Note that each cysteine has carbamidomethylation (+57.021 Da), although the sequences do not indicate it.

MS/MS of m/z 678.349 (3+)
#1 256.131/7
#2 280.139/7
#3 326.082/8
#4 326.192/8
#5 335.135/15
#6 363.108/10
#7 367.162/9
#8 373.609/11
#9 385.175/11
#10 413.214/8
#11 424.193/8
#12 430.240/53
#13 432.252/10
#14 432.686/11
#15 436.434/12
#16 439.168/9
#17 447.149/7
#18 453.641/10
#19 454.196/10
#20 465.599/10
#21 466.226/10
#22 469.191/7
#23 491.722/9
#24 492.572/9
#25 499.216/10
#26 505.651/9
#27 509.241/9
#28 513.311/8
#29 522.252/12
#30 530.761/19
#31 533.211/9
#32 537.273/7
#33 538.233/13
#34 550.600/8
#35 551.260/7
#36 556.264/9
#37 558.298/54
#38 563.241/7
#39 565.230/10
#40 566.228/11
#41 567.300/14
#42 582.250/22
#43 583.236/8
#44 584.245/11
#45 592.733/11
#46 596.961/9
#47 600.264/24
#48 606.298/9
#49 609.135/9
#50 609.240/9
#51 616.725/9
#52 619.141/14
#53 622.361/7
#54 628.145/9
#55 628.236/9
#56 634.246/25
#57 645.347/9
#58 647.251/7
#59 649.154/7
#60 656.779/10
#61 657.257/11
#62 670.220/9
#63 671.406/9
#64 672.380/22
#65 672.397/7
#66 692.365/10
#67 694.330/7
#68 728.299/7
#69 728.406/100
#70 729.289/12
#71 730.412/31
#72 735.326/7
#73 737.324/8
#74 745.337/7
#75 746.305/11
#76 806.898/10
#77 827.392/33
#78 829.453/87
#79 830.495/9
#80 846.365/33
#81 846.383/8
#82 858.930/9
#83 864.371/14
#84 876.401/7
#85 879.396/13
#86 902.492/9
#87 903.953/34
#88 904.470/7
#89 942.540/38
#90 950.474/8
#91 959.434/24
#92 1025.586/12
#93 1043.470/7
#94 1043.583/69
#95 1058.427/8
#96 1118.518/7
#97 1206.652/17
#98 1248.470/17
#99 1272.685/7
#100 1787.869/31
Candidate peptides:
  NIPGETNTYTLTGLQPGTR | highly likely
PTMs: none | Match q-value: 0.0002 | Precursor neutral mass: 2032.025 Da | Order taken from the database: N1-T8, G13-L14, P16-R19
Annotation:
- 256.131: internal PGT
- 385.175: internal PGET
- 413.214: y4-NH3
- 430.240: y4
- 499.216: internal PGETN
- 558.298: y5
- 600.264: internal PGETNT
- 645.347: y12-H2O++
- 728.406: y7
- 827.392: b8
- 829.453: y8
- 942.540: y9
- 1025.586: y10-H2O
- 1043.583: y10
- 1206.652: y11
- 1787.869: y17-H2O

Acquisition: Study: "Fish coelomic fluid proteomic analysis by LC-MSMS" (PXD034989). The protease here was trypsin. What were the spectra measured on? timsTOF Pro.